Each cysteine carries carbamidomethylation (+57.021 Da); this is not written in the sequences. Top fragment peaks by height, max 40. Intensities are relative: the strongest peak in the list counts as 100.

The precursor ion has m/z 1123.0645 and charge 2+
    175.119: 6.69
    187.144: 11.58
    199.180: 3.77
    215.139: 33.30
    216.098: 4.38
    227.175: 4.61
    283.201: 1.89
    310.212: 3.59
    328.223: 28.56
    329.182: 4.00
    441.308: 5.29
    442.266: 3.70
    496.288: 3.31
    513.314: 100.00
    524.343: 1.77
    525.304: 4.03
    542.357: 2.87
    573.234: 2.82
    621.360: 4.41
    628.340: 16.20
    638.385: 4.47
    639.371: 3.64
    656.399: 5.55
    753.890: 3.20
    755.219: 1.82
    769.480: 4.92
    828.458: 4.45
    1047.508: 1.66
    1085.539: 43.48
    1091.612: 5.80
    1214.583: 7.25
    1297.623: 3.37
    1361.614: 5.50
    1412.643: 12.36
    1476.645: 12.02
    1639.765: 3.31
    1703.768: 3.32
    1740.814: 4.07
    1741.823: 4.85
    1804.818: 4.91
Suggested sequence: TLLITNIDM[Oxidation]EPCTVDPQLR, near certain
Backbone bonds with an ion: 13 of 18 | Protein match: A-kinase anchor protein 11 (AKAP11, Q9UKA4) | Location: 1809-1827 | Organism: Homo sapiens | Precursor neutral mass: 2244.114 Da | Stretches of unproven order: T1-L2, P11-C12, T13-V14, P16-L18
Peak annotations: y1 at 175.119, y4 at 513.314, y5 at 628.340, y7 at 828.458, y9 at 1085.539, y10 at 1214.583, y11 at 1361.614, y12 at 1476.645, y14 at 1703.768, y15 at 1804.818, b2 at 215.139, b3 at 328.223, b4 at 441.308, b5 at 542.357, b6 at 656.399, b7 at 769.480, y4-17 at 496.288, y11-64 at 1297.623, y12-64 at 1412.643, y14-64 at 1639.765, y15-64 at 1740.814, b3-18 at 310.212, b5-18 at 524.343, b6-18 at 638.385, b6-17 at 639.371, a2 at 187.144, int LL-28 at 199.180, int TN at 216.098, int LL at 227.175, int ITN at 329.182, int LITN at 442.266, int PCTVD at 573.234, y15-64 M+1 at 1741.823

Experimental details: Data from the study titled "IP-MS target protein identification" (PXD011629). Sample conditions: material: SDS-PAGE gel band of immunoprecipitate; treatment: immunoprecipitation with monoclonal antibody; extract: antibody pull-down, in-gel digest. Digestion: trypsin. Fragmented by HCD.